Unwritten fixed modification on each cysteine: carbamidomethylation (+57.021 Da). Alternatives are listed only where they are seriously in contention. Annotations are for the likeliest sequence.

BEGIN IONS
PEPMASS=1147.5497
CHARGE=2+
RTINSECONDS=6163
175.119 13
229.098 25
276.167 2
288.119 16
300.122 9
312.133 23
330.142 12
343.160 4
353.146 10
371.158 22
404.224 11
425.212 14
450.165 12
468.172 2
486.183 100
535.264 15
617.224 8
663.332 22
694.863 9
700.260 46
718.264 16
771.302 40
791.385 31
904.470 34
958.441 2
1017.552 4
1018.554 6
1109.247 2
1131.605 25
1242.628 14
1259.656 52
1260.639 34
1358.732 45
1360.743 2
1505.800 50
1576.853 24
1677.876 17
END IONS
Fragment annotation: y1 +R (175.119) | y2 +T (276.167) | y3 +Q (404.224) | y4 +M (535.264) | y5 +Q (663.332) | y6 +Q (791.385) | y7 +L (904.470) | y8 +L (1017.552) | y9 +N (1131.605) | y10 +Q (1259.656) | y11 +V (1358.732) | y12 +F (1505.800) | y13 +A (1576.853) | y14 +T (1677.876) | b3 +[Gln->pyro-Glu]-QST (300.122) | b4 +A (371.158) | b5 +D (486.183) | b6 +M (617.224) | b7 +T (718.264) | y10-NH3 (1242.628) | b4-H2O (353.146) | b5-H2O (468.172) | b7-H2O (700.260) | b8-H2O (771.302) | a4 (343.160) | int(TAD) (288.119)
Rank 1: [Gln->pyro-Glu]-QSTADMTAFVQNLLQQMQTR - 0.99
Modified residues: cyclisation to pyroglutamate on the N-terminus
Bonds covered: 17 of 19
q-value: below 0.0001

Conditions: In terms of species, the sample is from Arabidopsis thaliana. The sample: strain: Col-0; material: roots; treatment: naphthyl acetic acid; dose: 5 µM; time: 3 days after treatment (17 days growth); medium: 0.3x Murashige and Skoog, 1% sucrose, liquid; extract: anti-GFP co-immunoprecipitation of crosslinked microsomes. enzyme=trypsin. The experiment used Q Exactive as its mass spectrometer.